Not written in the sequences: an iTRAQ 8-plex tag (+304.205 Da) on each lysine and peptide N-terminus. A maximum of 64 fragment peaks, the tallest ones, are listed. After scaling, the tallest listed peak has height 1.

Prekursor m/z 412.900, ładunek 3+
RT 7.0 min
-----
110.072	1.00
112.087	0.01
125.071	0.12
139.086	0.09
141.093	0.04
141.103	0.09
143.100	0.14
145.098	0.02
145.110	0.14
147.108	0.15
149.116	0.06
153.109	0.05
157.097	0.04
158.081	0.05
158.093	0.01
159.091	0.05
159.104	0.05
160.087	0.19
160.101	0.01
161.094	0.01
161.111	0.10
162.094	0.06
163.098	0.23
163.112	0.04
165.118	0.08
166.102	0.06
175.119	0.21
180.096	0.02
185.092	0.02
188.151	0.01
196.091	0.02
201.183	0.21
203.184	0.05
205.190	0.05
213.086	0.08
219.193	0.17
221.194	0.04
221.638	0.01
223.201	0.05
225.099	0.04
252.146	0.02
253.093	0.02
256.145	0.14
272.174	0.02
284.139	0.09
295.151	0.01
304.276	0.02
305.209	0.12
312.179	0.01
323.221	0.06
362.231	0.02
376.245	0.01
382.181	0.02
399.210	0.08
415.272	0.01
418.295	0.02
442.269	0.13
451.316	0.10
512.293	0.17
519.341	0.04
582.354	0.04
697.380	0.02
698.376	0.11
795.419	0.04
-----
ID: HPWISHR
Assignment confidence: 99%
Could also be: none in contention
Modifications: only the fixed ones
Calculated mass: 1235.6830 Da
Intensity explained: 36%
Precursor neutral mass: 1235.678 Da
Order not fixed by the main ion series: none
Labelled peaks:
-----
110.072	1.00 <imm(H)>
112.087	0.01 <imm(R-NH3)>
125.071	0.12 <unknown>
139.086	0.09 <unknown>
141.093	0.04 <unknown>
141.103	0.09 <unknown>
143.100	0.14 <unknown>
145.098	0.02 <unknown>
145.110	0.14 <unknown>
147.108	0.15 <unknown>
149.116	0.06 <unknown>
153.109	0.05 <unknown>
157.097	0.04 <unknown>
158.081	0.05 <unknown>
158.093	0.01 <y1-NH3>
159.091	0.05 <imm(W)>
159.104	0.05 <unknown>
160.087	0.19 <unknown>
160.101	0.01 <unknown>
161.094	0.01 <unknown>
161.111	0.10 <unknown>
162.094	0.06 <unknown>
163.098	0.23 <unknown>
163.112	0.04 <unknown>
165.118	0.08 <unknown>
166.102	0.06 <unknown>
175.119	0.21 <y1>
180.096	0.02 <unknown>
185.092	0.02 <unknown>
188.151	0.01 <unknown>
196.091	0.02 <unknown>
201.183	0.21 <unknown>
203.184	0.05 <unknown>
205.190	0.05 <unknown>
213.086	0.08 <unknown>
219.193	0.17 <unknown>
221.194	0.04 <unknown>
221.638	0.01 <b1++>
223.201	0.05 <unknown>
225.099	0.04 <unknown>
252.146	0.02 <unknown>
253.093	0.02 <unknown>
256.145	0.14 <unknown>
272.174	0.02 <unknown>
284.139	0.09 <unknown>
295.151	0.01 <y2-NH3>
304.276	0.02 <unknown>
305.209	0.12 <unknown>
312.179	0.01 <y2>
323.221	0.06 <unknown>
362.231	0.02 <unknown>
376.245	0.01 <unknown>
382.181	0.02 <y3-NH3>
399.210	0.08 <y3>
415.272	0.01 <unknown>
418.295	0.02 <unknown>
442.269	0.13 <b1>
451.316	0.10 <unknown>
512.293	0.17 <y4>
519.341	0.04 <unknown>
582.354	0.04 <unknown>
697.380	0.02 <unknown>
698.376	0.11 <y5>
795.419	0.04 <y6>
-----

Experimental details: The specimen is from Acanthochromis polyacanthus. Sample conditions: material: whole brain; time: juvenile, 5 weeks old; extract: protein, tryptic peptides, SCX fractionated; mixed channels: control and elevated CO2 (short-term, long-term, inter-generational) for sensitive and tolerant parental phenotypes. Protease for the digest: trypsin. The instrument used was Q Exactive HF.